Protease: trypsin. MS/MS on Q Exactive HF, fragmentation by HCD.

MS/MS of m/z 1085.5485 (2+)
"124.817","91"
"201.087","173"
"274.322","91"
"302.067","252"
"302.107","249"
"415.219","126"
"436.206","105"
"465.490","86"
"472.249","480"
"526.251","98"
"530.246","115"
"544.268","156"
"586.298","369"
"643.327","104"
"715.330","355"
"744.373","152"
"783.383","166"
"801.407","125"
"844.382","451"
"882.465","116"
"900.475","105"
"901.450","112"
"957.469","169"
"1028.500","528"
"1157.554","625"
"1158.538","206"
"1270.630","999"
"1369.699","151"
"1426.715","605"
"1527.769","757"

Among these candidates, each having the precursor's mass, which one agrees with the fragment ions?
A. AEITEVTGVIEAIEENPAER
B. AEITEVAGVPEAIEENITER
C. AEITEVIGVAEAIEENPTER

A, namely AEITEVTGVIEAIEENPAER. Matched b and y ions by option: 18 for A, 5 for B and 5 for C.

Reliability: 99%
Labelled peaks:
- b2, 201.09
- b4, 415.22
- y4, 472.25
- b5-H2O, 526.25
- b5, 544.27
- y5, 586.30
- b6, 643.33
- y6, 715.33
- b7, 744.37
- b8-H2O, 783.38
- b8, 801.41
- y7, 844.38
- b9-H2O, 882.47
- b9, 900.48
- y8, 957.47
- y9, 1028.50
- y10, 1157.55
- y11, 1270.63
- y12, 1369.70
- y13, 1426.72
- y14, 1527.77